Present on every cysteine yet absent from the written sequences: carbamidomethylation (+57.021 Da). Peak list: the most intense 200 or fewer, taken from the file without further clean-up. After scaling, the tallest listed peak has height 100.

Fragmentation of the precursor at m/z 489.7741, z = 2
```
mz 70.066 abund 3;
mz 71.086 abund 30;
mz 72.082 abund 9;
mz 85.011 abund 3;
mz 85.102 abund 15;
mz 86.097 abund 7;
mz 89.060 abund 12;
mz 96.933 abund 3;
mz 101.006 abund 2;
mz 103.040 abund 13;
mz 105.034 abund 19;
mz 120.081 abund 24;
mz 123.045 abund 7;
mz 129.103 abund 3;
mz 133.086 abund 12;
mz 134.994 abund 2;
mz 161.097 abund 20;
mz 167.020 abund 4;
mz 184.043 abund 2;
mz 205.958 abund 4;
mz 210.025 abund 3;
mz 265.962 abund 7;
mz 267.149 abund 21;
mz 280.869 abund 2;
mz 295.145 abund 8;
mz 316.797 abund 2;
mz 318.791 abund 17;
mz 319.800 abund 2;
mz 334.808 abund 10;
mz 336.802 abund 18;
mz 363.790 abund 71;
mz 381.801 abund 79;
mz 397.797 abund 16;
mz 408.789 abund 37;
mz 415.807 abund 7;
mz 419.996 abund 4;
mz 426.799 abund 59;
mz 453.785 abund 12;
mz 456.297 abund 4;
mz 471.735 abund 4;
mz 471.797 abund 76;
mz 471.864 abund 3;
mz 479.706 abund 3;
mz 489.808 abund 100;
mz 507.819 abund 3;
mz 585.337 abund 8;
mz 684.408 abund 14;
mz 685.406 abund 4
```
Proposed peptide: FFVEALPR (good, 90%)
Mods: none
Calculated mass: 977.5335 Da
Mass error: +0.2 ppm
Share of listed intensity explained: 13%
Bond coverage: 3 of 7
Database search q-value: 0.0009
From protein: RRP12 HEAT domain-containing protein (Tc00.1047053504153.170, Q4E2R6)
Location: 242-249
Observed mass: 977.534 Da
Assignments: 70.066 imm P; 72.082 imm V; 86.097 imm L/I; 120.081 imm F; 267.149 a2; 295.145 b2; 456.297 y4; 585.337 y5; 684.408 y6; 685.406 y6 isotope

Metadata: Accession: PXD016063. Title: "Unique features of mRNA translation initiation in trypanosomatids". Species in the dataset: Leishmania tarentolae and Trypanosoma cruzi strain CL Brener. Enzyme: trypsin. The spectra were recorded on Q Exactive.